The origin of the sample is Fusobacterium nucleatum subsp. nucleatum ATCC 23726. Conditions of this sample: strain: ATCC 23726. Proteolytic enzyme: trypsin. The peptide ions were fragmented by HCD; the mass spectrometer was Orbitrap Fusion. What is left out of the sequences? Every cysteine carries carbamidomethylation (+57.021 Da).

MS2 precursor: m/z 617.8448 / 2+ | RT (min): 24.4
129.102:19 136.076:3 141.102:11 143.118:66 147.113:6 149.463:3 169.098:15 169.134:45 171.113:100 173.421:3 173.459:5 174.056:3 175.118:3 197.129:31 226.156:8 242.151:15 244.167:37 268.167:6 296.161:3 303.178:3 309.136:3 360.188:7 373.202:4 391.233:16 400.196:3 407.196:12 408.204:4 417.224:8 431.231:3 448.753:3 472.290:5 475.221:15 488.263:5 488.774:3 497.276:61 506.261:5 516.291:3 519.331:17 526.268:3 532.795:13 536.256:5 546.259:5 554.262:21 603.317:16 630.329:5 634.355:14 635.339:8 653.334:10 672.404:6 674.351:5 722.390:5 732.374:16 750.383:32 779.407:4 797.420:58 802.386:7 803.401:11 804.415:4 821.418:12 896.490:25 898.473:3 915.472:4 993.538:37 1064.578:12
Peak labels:
147.113 y(1) +K
244.167 y(2) +P
391.233 y(3) +F
519.331 y(4) +K
634.355 y(5) +D
797.420 y(6) +Y
896.490 y(7) +V
448.753 y(7) 2+
993.538 y(8) +P
497.276 y(8) 2+
1064.578 y(9) +A
532.795 y(9) 2+
171.113 b(2) +AV
242.151 b(3) +A
129.102 y(1)-H2O
226.156 y(2)-H2O
779.407 y(6)-H2O
488.263 y(8)-H2O 2+
143.118 a(2)
141.102 internal AP-CO
169.098 internal AP
169.134 internal PV-CO
197.129 internal PV
268.167 internal VAP
407.196 internal YDK
431.231 internal APVY
475.221 internal PVYD
506.261 internal VYDK
554.262 internal YDKF
603.317 internal PVYDK
750.383 internal PVYDKF
136.076 immonium Y
Shortlist:
1. AVAPVYDKFPK - 0.99
Molecular formula: C60H91N13O15 | Explained intensity: 81% | Protein's organism: Fusobacterium nucleatum | Precursor neutral mass: 1233.675 Da